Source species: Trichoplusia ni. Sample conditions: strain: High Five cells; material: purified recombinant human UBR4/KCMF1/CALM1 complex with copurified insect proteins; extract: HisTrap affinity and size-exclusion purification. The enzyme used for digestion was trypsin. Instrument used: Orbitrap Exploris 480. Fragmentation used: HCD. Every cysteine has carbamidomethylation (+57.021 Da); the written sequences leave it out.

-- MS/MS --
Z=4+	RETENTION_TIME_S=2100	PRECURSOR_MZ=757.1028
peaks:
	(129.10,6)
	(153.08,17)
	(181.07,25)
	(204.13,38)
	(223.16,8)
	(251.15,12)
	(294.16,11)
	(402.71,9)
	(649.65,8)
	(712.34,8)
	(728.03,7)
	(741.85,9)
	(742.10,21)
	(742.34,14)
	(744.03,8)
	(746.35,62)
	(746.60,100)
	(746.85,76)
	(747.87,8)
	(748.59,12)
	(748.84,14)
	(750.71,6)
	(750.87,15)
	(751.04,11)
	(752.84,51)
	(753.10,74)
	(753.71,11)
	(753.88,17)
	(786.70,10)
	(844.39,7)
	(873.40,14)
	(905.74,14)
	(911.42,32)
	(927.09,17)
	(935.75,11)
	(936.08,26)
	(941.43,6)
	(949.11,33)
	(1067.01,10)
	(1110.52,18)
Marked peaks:
753.10 → prec-NH3++++ isotope
752.84 → prec-NH3++++
204.13 → y2
949.11 → y27+++
911.42 → y26+++
181.07 → b1
1110.52 → y21++
153.08 → a1
873.40 → y25+++
294.16 → b2
1067.01 → y20++
402.71 → y7++
649.65 → y18+++
844.39 → y24+++
941.43 → b26+++
129.10 → y1-H2O
Possible peptides:
- (+43.01)-HLNSSSHSGESPVREGGETTETRVEDGK | 0.35
Observed mass: 3024.382 Da